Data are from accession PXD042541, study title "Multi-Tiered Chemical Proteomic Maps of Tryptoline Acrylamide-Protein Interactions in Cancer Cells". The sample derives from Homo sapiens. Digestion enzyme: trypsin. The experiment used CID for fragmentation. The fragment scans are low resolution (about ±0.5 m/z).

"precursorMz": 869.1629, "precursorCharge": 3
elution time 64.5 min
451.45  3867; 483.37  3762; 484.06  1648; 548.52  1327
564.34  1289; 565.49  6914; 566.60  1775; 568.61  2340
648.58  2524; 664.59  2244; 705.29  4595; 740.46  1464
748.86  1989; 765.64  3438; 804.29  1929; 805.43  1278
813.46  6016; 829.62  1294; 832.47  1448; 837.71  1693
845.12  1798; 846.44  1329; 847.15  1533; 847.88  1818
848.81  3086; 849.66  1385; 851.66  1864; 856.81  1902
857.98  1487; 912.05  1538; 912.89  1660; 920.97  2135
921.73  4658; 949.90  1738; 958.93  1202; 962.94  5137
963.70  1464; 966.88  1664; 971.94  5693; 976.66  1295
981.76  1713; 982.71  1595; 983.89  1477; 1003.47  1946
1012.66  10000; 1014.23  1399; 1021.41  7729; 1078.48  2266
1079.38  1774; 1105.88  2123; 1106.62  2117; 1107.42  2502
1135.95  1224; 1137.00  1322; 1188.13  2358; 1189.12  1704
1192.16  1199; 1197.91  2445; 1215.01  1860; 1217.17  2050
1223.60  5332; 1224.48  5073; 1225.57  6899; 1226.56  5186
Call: [TMTpro]-LK[TMTpro]DGLC[Carbamidomethyl]LSESETVNK[TMTpro] (confidence 0.99)
Calculated monoisotopic mass: 2604.4614 Da; Cleavages seen: 11 of 14; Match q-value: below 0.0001; Protein match: Ankyrin repeat and LEM domain-containing protein 2 (ANKLE2, Q86XL3); Taxon: Homo sapiens; Order not shown by the fragments: L1-D3, G4-L5
Labelled peaks: 451.45: y1, 483.37: b3^2, 565.49: y2, 566.60: y2 13C, 568.61: b5^2, 648.58: b6^2, 664.59: y3, 705.29: b7^2, 748.86: b8^2, 765.64: y4, 813.46: b9^2, 856.81: b10^2, 971.94: b12^2, 981.76: y6, 1021.41: b13^2, 1078.48: b14^2, 1135.95: b5, 1197.91: y8